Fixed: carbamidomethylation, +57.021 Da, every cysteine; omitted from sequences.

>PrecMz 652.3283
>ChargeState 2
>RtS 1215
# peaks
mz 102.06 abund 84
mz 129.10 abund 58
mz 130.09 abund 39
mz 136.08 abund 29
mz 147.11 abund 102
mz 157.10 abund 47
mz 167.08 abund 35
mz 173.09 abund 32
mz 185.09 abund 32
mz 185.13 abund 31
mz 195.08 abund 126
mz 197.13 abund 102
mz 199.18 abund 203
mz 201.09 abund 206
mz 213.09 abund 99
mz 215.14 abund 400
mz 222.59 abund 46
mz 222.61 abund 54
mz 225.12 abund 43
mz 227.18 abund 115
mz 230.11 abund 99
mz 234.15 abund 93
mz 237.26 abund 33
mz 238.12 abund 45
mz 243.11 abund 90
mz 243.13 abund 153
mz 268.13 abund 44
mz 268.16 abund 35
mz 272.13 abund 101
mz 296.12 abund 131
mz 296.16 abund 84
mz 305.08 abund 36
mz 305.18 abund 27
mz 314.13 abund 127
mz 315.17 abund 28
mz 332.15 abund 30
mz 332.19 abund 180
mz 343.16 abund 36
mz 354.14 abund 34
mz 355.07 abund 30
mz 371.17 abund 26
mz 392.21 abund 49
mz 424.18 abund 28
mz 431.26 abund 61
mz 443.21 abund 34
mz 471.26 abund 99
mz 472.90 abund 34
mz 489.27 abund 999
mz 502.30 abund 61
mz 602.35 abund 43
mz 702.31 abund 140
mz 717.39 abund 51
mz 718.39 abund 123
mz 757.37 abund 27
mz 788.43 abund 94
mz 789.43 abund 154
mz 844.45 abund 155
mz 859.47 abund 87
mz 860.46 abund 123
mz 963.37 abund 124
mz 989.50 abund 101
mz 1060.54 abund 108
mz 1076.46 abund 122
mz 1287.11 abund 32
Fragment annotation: 102.06 -> a1 | 129.10 -> y1-H2O | 130.09 -> y1-NH3 | 147.11 -> y1 | 213.09 -> b2-H2O | 234.15 -> y2 | 243.11 -> GNA internal | 305.18 -> y3 | 314.13 -> b3-H2O | 332.15 -> b3 | 343.16 -> PSAS internal | 392.21 -> y4 | 471.26 -> y5-H2O | 489.27 -> y5 | 602.35 -> y6 | 702.31 -> b7 | 844.45 -> y9
Peptide: (ac)-STTQGNAIPSASK (secure, 99%)
Elemental formula: C53H90N16O22 | Calculated mass: 1302.6416 Da | Mass error: +0.4 ppm | Intensity explained: 37% | Bonds covered: 8 of 12 | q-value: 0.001 | Organism: Sordaria macrospora

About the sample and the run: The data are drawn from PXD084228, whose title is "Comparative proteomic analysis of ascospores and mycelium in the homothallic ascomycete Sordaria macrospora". Taxonomy: Sordaria macrospora. The sample: genotype: wild type; medium: SWG medium. The enzyme used for digestion was trypsin. Which instrument and fragmentation? Q Exactive HF and HCD.